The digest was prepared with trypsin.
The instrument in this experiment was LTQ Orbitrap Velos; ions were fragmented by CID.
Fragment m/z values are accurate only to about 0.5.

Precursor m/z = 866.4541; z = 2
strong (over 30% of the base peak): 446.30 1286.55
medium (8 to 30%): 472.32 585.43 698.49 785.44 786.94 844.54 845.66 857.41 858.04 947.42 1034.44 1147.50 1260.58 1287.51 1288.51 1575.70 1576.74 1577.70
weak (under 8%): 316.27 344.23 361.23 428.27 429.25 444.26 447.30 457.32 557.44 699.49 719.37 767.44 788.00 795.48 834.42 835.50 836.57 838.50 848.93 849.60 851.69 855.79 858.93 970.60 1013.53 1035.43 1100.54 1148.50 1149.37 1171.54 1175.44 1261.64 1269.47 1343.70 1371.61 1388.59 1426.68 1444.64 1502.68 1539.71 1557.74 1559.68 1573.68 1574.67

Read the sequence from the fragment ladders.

The precursor sits at m/z 866.4541 with charge 2+, so the neutral mass is 1730.894 Da.

y series (read from the C-terminus; start 19.018, water plus a proton):
y 446.30: +427.28 = unidentified residues
y 719.37: +273.07 = perhaps S + W (order unknown)
y 947.42: +228.05 = C(+125.05)
y 1034.44: +87.02 = S
y 1147.50: +113.06 = L/I
y 1260.58: +113.08 = L/I
y 1388.59: +128.01 = Q
Difference between MH+ and the last y ion: 343.31 = N with the terminal +229.16

The b-ion series, read from the N-terminus, with a start of 1.007 (one proton):
b1 344.23: +343.22 = N with the terminal +229.16
b2 472.32: +128.09 = Q
b3 585.43: +113.11 = L/I
b4 698.49: +113.06 = L/I
b5 785.44: +86.95 = S
b6 1013.53: +228.09 = C(+125.05)
b7 1100.54: +87.01 = S
b8 1171.54: +71.00 = A
b9 1286.55: +115.01 = D
b10 1343.70: +57.15 = G
b11 1444.64: +100.94 = T
b12 1557.74: +113.10 = L/I
Interval from the last b ion to the full peptide (MH+ less H2O): 156.15 = R

The peptide comes out as [+229.1629]-NQLLSC[+125.0477]SADGTIR, calculated mass 1730.882 Da. The mass differences alone cannot distinguish L from I.

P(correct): 99%
Ions assigned:
316.27,a1
344.23,b1
428.27,y4-H2O
444.26,a2
446.30,y4
447.30,y4 13C
472.32,b2
557.44,a3
585.43,b3
698.49,b4
699.49,b4 13C
719.37,y7
767.44,b5-H2O
785.44,b5
857.41,precursor-H2O++
947.42,y8
1013.53,b6
1034.44,y9
1035.43,y9 13C
1100.54,b7
1147.50,y10
1148.50,y10 13C
1171.54,b8
1260.58,y11
1261.64,y11 13C
1286.55,b9
1287.51,b9 13C
1343.70,b10
1371.61,y12-NH3
1388.59,y12
1426.68,b11-H2O
1444.64,b11
1539.71,b12-H2O
1557.74,b12